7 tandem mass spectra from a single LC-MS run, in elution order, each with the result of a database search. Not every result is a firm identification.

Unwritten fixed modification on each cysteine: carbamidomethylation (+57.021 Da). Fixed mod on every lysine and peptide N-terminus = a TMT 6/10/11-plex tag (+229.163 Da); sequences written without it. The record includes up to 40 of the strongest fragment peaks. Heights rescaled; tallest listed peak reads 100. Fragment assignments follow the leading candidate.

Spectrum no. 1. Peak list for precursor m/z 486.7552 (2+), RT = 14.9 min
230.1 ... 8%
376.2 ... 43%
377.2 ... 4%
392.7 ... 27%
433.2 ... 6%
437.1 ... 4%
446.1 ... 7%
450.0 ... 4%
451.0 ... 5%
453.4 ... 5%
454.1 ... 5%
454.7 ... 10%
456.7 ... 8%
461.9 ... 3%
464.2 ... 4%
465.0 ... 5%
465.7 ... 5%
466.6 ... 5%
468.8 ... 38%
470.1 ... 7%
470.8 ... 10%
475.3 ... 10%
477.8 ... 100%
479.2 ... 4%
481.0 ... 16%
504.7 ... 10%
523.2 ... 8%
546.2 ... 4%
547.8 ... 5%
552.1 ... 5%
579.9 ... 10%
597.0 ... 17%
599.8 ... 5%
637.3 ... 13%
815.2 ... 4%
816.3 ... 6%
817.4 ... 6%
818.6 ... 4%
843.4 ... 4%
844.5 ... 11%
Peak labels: no assignments
Shortlist: none found

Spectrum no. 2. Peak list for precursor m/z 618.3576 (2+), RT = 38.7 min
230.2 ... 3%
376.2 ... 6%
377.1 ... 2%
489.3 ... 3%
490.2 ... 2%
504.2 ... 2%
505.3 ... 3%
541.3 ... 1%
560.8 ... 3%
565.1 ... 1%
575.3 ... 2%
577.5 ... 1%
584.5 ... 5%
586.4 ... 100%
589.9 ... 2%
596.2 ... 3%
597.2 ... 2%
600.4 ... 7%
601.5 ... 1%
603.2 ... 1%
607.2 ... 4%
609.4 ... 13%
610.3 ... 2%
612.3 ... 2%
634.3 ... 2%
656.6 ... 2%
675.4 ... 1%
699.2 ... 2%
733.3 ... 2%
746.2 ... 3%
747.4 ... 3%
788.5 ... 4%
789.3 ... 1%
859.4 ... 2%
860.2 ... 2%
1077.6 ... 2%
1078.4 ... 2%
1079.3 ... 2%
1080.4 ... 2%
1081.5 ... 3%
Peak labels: no assignments
Shortlist: no reliable match

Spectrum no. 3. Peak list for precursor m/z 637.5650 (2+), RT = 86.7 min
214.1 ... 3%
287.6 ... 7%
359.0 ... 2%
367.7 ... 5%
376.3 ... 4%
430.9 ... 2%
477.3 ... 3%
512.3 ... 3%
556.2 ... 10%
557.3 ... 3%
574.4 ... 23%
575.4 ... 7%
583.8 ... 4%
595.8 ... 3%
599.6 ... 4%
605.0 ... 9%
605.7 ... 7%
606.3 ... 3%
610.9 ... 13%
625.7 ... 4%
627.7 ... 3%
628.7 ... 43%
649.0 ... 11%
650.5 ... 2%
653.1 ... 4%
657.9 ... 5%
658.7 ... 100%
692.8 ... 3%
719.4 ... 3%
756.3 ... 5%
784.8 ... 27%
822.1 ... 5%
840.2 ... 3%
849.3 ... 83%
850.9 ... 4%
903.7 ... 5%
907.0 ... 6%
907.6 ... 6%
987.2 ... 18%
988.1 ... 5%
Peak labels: no assignments
Shortlist: no reliable match

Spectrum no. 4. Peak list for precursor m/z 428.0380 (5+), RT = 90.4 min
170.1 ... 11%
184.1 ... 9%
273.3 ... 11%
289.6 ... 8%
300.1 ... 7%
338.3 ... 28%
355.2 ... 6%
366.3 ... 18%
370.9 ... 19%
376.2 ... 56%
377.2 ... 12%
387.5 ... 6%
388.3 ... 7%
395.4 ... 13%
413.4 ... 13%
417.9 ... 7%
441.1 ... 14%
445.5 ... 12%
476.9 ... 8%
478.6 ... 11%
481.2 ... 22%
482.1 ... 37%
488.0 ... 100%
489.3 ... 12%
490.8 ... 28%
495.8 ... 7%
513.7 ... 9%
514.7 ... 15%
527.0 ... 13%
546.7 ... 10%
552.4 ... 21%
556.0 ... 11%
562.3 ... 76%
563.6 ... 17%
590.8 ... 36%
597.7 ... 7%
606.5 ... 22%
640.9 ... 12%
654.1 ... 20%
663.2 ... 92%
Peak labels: [(376.2, "y1 +K"), (562.3, "y2 +W"), (338.3, "y3++ +I"), (513.7, "y6++ +TIH"), (552.4, "y11+++"), (590.8, "y12+++ +D"), (184.1, "b1++ +H"), (482.1, "b2 +D"), (556.0, "b7++"), (606.5, "b8++ +T"), (663.2, "b9++ +I"), (488.0, "b10+++ +H"), (377.2, "y1 isotope")]
Shortlist:
  HDIRDEDTIHIWK (confidence 85%)
  none of these (confidence 15%)
PTMs: only the fixed ones; Theoretical neutral mass: 2135.1529 Da

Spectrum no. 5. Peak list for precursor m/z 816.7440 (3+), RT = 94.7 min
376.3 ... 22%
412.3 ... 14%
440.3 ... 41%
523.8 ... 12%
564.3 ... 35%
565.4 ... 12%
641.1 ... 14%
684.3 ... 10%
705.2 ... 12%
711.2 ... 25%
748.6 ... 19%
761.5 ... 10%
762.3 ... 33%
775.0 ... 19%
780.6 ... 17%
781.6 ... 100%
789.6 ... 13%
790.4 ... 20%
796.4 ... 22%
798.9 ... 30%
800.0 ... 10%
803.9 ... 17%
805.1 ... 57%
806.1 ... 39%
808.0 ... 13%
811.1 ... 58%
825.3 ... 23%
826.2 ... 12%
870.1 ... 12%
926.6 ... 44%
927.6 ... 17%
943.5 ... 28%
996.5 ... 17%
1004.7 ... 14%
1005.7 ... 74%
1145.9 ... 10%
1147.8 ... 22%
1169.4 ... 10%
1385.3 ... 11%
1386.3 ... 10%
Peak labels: no assignments
Shortlist: unassigned

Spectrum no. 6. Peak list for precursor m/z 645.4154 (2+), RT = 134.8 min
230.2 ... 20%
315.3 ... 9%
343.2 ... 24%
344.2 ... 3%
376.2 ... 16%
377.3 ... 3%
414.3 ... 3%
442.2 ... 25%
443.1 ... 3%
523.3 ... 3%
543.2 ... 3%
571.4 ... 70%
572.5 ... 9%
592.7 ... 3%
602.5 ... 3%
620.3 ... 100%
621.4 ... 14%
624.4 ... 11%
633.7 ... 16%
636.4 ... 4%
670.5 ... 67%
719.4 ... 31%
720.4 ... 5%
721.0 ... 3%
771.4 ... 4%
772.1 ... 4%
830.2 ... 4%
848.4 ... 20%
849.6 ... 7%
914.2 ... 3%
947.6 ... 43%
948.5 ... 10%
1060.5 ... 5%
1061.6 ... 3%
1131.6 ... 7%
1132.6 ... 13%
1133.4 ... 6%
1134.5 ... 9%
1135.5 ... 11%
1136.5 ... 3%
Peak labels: [(376.2, "y1 +K"), (523.3, "y2 +F"), (620.3, "y3 +P"), (719.4, "y4 +V"), (848.4, "y5 +E"), (947.6, "y6 +V"), (343.2, "b1 +I"), (442.2, "b2 +V"), (571.4, "b3 +E"), (670.5, "b4 +V"), (315.3, "a1"), (414.3, "a2"), (543.2, "a3"), (636.4, "precursor-H2O++"), (377.3, "y1 isotope"), (443.1, "b2 isotope"), (572.5, "b3 isotope"), (621.4, "y3 isotope"), (720.4, "y4 isotope"), (948.5, "y6 isotope")]
Shortlist:
  IVEVPFK (confidence 95%)
PTMs: only the fixed ones; Theoretical neutral mass: 1288.8161 Da

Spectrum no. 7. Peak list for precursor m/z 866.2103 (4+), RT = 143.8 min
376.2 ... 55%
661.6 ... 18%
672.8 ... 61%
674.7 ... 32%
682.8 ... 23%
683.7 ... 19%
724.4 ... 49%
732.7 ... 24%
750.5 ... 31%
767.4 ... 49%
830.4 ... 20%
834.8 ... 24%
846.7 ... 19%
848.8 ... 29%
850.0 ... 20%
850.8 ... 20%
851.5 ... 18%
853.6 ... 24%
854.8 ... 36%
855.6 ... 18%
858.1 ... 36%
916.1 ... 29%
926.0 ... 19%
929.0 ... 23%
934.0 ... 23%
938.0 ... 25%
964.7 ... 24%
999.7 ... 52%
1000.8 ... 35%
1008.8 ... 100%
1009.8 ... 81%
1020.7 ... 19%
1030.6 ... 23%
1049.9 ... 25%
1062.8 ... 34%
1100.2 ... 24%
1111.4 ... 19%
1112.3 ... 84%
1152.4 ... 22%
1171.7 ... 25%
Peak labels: no assignments
Shortlist: unidentified

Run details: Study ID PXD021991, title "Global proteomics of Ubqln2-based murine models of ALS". Organisms in this study: Homo sapiens and Mus musculus. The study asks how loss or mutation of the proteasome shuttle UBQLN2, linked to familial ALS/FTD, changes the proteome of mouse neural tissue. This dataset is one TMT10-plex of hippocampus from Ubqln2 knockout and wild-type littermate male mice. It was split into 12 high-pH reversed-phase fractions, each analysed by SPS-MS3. The sample: material: hippocampus; tmt channels: Ubqln2 knockout and wild type littermates mixed; method: TMT10-plex SPS-MS3, Orbitrap Fusion; fraction: 3. The enzyme used for digestion was trypsin. Acquired with CID fragmentation. The fragment scans are low resolution (about ±0.5 m/z).